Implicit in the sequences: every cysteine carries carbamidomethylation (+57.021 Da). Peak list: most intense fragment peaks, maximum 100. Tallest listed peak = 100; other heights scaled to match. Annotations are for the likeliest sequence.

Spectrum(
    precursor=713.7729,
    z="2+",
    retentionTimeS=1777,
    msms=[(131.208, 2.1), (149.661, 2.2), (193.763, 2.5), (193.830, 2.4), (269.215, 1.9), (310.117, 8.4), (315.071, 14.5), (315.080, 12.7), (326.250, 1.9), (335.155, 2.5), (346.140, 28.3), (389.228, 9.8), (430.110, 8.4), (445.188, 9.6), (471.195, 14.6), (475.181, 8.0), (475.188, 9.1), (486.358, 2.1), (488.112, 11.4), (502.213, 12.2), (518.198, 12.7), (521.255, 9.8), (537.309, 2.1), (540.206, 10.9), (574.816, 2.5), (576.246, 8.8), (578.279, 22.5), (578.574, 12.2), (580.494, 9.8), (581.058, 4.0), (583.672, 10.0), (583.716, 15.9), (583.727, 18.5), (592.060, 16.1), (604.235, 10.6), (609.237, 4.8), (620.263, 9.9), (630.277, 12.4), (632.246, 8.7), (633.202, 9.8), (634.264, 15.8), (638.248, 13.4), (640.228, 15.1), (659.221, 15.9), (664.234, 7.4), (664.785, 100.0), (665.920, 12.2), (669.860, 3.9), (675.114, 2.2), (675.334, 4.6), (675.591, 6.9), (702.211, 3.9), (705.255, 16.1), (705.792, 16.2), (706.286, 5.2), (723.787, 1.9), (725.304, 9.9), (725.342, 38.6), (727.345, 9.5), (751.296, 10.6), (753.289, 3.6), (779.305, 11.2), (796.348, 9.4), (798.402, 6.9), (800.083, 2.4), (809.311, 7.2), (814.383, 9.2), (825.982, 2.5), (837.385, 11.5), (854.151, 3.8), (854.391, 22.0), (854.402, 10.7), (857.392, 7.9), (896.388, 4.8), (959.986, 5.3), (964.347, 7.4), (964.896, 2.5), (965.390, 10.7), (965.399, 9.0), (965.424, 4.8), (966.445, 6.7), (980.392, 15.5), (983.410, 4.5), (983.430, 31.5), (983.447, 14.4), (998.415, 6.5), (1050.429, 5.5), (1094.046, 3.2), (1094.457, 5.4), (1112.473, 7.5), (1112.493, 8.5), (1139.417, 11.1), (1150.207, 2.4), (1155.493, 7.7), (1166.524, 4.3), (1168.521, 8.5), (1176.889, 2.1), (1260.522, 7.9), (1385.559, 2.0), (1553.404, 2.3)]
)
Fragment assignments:
315.071,b2
346.140,b3-H3PO4
475.181,b4-H3PO4
521.255,y5
578.279,y6
604.235,b5-H3PO4
630.277,y11^2
664.785,parent-H3PO4^2
702.211,b5
705.255,parent-NH3^2
725.342,y7
751.296,b6-H3PO4
854.391,y8
965.424,y9-H2O
980.392,b9-H3PO4
983.430,y9
1094.457,y10-H2O
1112.473,y10
Putative peptide: S(ph)FEEEFGTASDK (confident, 99%)
Molecular formula: C58H84N13O27P; Calculated mass: 1425.5337 Da; Precursor error: -1.7 ppm; Intensity explained: 36%; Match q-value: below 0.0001; Organism: Homo sapiens; Measured neutral mass: 1425.531 Da; Residues the ladder does not order: T8-K12

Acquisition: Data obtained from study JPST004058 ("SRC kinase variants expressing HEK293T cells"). The specimen is from Homo sapiens. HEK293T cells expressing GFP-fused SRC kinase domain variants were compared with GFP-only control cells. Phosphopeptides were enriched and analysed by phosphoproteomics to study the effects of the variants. Experimental condition: strain: HEK293T; material: cell lysate; extract: TiO2 phosphopeptide enrichment. The peptides come from proteins digested with trypsin.